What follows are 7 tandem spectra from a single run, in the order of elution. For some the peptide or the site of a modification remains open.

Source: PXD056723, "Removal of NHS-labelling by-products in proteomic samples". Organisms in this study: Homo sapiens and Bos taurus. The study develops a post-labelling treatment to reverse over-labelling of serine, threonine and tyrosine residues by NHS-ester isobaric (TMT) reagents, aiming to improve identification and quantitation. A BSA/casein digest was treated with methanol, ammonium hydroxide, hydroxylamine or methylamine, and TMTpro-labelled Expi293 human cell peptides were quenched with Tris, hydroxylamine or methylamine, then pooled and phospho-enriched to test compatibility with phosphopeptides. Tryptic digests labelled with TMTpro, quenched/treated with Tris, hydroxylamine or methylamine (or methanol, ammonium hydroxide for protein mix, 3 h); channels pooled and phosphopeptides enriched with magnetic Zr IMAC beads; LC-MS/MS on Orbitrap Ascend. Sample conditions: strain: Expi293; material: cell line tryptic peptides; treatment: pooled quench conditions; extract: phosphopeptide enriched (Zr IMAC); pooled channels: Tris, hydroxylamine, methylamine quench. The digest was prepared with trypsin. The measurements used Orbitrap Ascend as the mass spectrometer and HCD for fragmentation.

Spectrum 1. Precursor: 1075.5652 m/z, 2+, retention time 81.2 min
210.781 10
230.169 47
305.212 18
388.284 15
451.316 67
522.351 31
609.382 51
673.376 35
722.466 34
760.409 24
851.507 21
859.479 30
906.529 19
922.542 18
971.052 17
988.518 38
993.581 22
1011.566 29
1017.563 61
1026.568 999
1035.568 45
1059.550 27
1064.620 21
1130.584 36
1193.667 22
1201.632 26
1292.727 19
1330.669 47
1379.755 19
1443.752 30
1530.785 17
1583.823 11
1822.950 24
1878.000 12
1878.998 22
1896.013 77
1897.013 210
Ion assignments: 451.32 (y1 +K[TMTpro]), 522.35 (y2 +A), 609.38 (y3 +S), 722.47 (y4 +L), 851.51 (y5 +E), 922.54 (y6 +A), 993.58 (y7 +A), 1064.62 (y8 +A), 1193.67 (y9 +E), 1292.73 (y10 +V), 1379.76 (y11 +S), 906.53 (y12^2 +K[TMTpro]), 971.05 (y13^2 +E), 673.38 (b3-98), 760.41 (b4-98), 859.48 (b5-98), 988.52 (b6-98), 1059.55 (b7-98), 1130.58 (b8-98), 1201.63 (b9-98), 1330.67 (b10-98), 1443.75 (b11-98), 1530.79 (b12-98), 1026.57 (precursor-98^2), 305.21 (whole tag)
Sequence: [Acetyl]-S[Phospho]EK[TMTpro]SVEAAAELSAK[TMTpro] (99%)
Calculated mass: 2149.1165 Da; Precursor neutral mass: 2149.116 Da

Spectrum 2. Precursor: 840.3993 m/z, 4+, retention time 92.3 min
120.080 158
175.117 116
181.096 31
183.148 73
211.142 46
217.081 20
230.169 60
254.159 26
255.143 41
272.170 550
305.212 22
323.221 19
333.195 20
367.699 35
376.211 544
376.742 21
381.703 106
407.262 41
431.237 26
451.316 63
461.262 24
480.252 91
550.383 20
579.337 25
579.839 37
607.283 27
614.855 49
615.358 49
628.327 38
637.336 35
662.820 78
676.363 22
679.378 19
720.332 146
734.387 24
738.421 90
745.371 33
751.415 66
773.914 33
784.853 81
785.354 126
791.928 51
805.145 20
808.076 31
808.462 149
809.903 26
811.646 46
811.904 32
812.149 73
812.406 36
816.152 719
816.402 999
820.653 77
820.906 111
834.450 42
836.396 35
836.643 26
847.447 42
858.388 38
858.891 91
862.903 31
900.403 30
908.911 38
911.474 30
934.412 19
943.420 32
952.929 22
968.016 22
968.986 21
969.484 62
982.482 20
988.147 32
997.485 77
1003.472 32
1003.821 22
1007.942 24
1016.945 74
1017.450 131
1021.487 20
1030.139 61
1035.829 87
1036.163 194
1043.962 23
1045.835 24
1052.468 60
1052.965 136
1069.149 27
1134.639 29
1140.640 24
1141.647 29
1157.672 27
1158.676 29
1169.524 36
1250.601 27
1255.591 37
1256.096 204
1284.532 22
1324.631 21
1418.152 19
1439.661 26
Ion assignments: 175.12 (y1 +R), 272.17 (y2 +P), 751.42 (y6), 376.21 (y6^2), 628.33 (y10^2), 381.70 (b4^2), 431.24 (b5^2 +V), 1324.63 (b9), 662.82 (b9^2), 1439.66 (b10 +D), 720.33 (b10^2), 784.85 (b11^2 +E), 858.39 (b12^2 +F), 908.91 (b13^2 +T), 1016.95 (b15^2 +SE), 1052.47 (b16^2 +A), 254.16 (y2-18), 255.14 (y2-17), 637.34 (y5-17), 734.39 (y6-17), 367.70 (y6-17^2), 834.45 (y7-98), 1157.67 (y10-98), 579.34 (y10-98^2), 614.86 (y11-98^2), 679.38 (y12-98^2), 911.47 (y16-98^2), 968.99 (y17-98^2), 745.37 (b4-17), 900.40 (b13-17^2), 943.42 (b14-18^2), 1007.94 (b15-18^2), 1043.96 (b16-17^2), 1255.59 (b20-98^2), 480.25 (int. PPRE), 120.08 (immonium F), 305.21 (whole tag), 615.36 (y11-98^2 M+1), 785.35 (b11^2 M+1), 1017.45 (b15^2 M+1), 1052.97 (b16^2 M+1), 1158.68 (y10-98 M+1)
Sequence: [TMTpro]-GREDVSNFDDEFTSEAPILT[Phospho]PPREPR (99%)
Calculated mass: 3357.5839 Da; Precursor neutral mass: 3357.568 Da

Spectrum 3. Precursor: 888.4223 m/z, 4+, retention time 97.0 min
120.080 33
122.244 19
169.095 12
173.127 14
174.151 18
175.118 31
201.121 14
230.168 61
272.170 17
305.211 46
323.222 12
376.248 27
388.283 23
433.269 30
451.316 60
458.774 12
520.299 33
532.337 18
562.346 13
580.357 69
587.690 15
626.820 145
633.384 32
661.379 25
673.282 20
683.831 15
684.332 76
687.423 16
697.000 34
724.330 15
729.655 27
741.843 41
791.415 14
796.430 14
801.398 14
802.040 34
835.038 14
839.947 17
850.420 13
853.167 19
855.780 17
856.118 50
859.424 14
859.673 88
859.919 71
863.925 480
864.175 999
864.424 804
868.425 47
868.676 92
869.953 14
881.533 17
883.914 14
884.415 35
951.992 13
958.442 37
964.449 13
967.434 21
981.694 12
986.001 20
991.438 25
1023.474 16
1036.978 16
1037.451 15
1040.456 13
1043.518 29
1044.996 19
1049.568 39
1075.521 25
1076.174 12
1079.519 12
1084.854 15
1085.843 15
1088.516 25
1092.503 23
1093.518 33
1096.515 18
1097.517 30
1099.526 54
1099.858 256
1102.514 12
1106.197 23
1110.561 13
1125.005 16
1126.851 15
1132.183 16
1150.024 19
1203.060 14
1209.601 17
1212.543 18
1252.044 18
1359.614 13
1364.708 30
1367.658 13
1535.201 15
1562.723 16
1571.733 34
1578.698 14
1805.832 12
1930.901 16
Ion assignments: 451.32 (y1 +K[TMTpro]), 580.36 (y2 +E), 796.43 (y4 +TD), 626.82 (y8^2), 1367.66 (y9 +D), 684.33 (y9^2), 741.84 (y10^2 +D), 729.66 (y15^3), 376.25 (b1 +[TMTpro]-A), 433.27 (b2 +G), 520.30 (b3 +S), 633.38 (b4 +I), 1049.57 (b8), 1364.71 (b11 +SLD), 869.95 (b14^2 +FAR), 1092.50 (b17^2 +YS[Phospho]D), 1150.02 (b18^2 +D), 562.35 (y2-18), 1045.00 (y15-98^2), 986.00 (b16-98^2), 1043.52 (b17-98^2), 863.93 (precursor-98^4), 883.91 (precursor-18^4), 120.08 (immonium F), 305.21 (whole tag), 864.18 (precursor-98^4 M+1), 864.42 (precursor-98^4 M+2)
Sequence: [TMTpro]-AGSISTLDSLDFARYS[Phospho]DDGNRETDEK[TMTpro] (90%) or [TMTpro]-AGSISTLDSLDFARY[Phospho]SDDGNRETDEK[TMTpro] (5%)
Calculated mass: 3549.6758 Da; Precursor neutral mass: 3549.660 Da

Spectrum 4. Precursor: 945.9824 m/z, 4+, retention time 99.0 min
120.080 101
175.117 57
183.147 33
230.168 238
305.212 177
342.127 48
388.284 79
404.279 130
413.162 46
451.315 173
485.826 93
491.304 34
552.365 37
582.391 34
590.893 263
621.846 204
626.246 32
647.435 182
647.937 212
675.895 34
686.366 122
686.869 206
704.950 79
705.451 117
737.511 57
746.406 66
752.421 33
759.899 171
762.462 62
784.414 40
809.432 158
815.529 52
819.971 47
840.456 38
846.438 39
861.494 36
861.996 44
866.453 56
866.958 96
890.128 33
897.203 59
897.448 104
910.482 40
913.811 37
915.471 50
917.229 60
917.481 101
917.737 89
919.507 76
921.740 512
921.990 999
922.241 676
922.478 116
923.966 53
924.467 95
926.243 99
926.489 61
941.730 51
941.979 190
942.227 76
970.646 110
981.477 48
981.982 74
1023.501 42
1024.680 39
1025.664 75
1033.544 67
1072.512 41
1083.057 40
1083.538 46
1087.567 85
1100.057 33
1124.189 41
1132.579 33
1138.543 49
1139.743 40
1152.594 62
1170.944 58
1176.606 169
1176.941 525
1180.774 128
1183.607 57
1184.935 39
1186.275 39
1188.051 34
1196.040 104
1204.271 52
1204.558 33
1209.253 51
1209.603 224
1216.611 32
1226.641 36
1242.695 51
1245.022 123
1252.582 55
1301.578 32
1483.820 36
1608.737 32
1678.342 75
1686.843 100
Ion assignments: 451.32 (y1 +K[TMTpro]), 970.65 (y3 +SK[TMTpro]), 485.83 (y3^2), 1180.77 (y5 +PI), 590.89 (y5^2), 647.44 (y6^2 +L), 704.95 (y7^2 +D), 762.46 (y8^2 +D), 819.97 (y9^2 +D), 910.48 (y10^2 +T[Phospho]), 737.51 (b1 +[TMTpro]-K[TMTpro]), 1242.70 (b6), 621.85 (b6^2), 686.37 (b7^2 +E), 759.90 (b8^2 +F), 809.43 (b9^2 +V), 866.45 (b10^2 +N), 923.97 (b11^2 +D), 981.48 (b12^2 +D), 861.49 (y10-98^2), 1033.54 (y13-98^2), 1083.06 (y14-98^2), 941.73 (precursor-17^4), 120.08 (immonium F), 305.21 (whole tag), 647.94 (y6^2 M+1), 705.45 (y7^2 M+1), 862.00 (y10-98^2 M+1), 866.96 (b10^2 M+1), 924.47 (b11^2 M+1), 941.98 (precursor-17^4 M+1), 942.23 (precursor-17^4 M+2), 981.98 (b12^2 M+1)
Sequence: [TMTpro]-K[TMTpro]GGEFDEFVNDDT[Phospho]DDDLPISK[TMTpro]K[TMTpro] (99%)
Calculated mass: 3779.9289 Da; Precursor neutral mass: 3779.900 Da

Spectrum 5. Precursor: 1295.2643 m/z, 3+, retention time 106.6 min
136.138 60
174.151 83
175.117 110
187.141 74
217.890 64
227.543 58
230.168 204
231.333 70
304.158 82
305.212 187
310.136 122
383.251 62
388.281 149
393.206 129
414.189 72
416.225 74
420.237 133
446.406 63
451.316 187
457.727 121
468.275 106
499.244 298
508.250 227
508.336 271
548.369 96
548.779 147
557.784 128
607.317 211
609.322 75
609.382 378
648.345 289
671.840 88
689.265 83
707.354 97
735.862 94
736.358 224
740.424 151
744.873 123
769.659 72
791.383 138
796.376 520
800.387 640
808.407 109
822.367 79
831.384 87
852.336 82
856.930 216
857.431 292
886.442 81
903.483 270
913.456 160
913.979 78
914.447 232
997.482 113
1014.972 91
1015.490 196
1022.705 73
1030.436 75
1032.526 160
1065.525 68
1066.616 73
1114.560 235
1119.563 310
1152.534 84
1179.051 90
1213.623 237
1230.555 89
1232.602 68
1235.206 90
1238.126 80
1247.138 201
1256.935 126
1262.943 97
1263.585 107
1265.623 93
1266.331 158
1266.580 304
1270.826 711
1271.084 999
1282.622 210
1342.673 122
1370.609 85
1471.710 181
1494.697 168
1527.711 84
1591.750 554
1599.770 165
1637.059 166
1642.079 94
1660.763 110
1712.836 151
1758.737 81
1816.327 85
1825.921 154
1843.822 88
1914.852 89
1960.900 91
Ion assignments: 451.32 (y1 +K[TMTpro]), 508.34 (y2 +G), 609.38 (y3 +T), 740.42 (y4 +M), 903.48 (y5 +Y), 1032.53 (y6 +E), 1119.56 (y7 +S), 1282.62 (y8 +Y), 1494.70 (y10 +PD), 1591.75 (y11 +P), 796.38 (y11^2), 1758.74 (y12 +S[Phospho]), 420.24 (b1 +[TMTpro]-D), 648.35 (b3 +ID), 393.21 (b4^2 +H), 914.45 (b5 +E), 457.73 (b5^2), 1015.49 (b6 +T), 508.25 (b6^2), 1114.56 (b7 +V), 557.78 (b7^2), 1213.62 (b8 +V), 607.32 (b8^2), 1342.67 (b9 +E), 671.84 (b9^2), 1471.71 (b10 +E), 736.36 (b10^2), 1599.77 (b11 +Q), 800.39 (b11^2), 1712.84 (b12 +I), 856.93 (b12^2), 1825.92 (b13 +I), 1660.76 (y12-98), 997.48 (b6-18), 499.24 (b6-18^2), 548.78 (b7-18^2), 791.38 (b11-18^2), 310.14 (int. PPD), 305.21 (whole tag), 857.43 (b12^2 M+1)
Sequence: [TMTpro]-DIDHETVVEEQIIGENS[Phospho]PPDYSEYMTGK[TMTpro] (99%)
Calculated mass: 3882.8044 Da; Precursor neutral mass: 3882.771 Da

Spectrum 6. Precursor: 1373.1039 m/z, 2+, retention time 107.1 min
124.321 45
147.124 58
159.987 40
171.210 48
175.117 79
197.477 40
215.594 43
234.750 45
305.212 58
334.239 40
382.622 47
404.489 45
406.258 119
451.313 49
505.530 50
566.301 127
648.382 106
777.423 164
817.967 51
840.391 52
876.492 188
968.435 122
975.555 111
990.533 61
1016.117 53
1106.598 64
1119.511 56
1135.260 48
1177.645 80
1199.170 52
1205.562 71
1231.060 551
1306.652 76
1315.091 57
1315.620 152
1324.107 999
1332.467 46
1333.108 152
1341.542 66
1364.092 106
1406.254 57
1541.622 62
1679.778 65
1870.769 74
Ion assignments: 406.26 (b1 +[TMTpro]-T), 648.38 (b3 +LE), 777.42 (b4 +E), 876.49 (b5 +V), 975.56 (b6 +V), 1106.60 (b7 +M), 1679.78 (b12), 1119.51 (b17^2), 566.30 (y6-98), 968.44 (y10-98), 1341.54 (y13-98), 1541.62 (y15-98), 1231.06 (b20-98^2), 1324.11 (precursor-98^2), 1364.09 (precursor-18^2), 305.21 (whole tag)
Sequence: [TMTpro]-TLEEVVMAEEEDEGTDRPGS[Phospho]PA (99%)
Calculated mass: 2744.2060 Da; Precursor neutral mass: 2744.193 Da

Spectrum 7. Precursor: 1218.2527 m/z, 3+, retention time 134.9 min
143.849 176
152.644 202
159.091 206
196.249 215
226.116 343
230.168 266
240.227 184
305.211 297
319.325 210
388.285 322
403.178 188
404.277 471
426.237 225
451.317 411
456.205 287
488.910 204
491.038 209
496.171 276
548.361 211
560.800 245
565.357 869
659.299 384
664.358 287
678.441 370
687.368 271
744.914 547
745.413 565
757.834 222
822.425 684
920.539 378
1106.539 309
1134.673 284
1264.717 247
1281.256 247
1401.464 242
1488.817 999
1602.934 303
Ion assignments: 451.32 (y1 +K[TMTpro]), 565.36 (y2 +N), 678.44 (y3 +I), 920.54 (y5 +NQ), 1134.67 (y7 +TL), 1488.82 (y10 +PQE), 744.91 (y10^2), 404.28 (b1 +[TMTpro]-V), 664.36 (b3 +EM), 822.43 (b5 +GT), 1106.54 (b8-98), 226.12 (int. PQ), 456.21 (int. PQET), 159.09 (immonium W), 305.21 (whole tag), 745.41 (y10^2 M+1)
Sequence: [TMTpro]-VEMGTSS[Phospho]QNDVDMSWIPQETLNQINK[TMTpro] (40%) or [TMTpro]-VEMGTS[Phospho]SQNDVDMSWIPQETLNQINK[TMTpro] (35%) or [TMTpro]-VEMGTSSQNDVDMS[Phospho]WIPQETLNQINK[TMTpro] (15%)
Precursor neutral mass: 3651.736 Da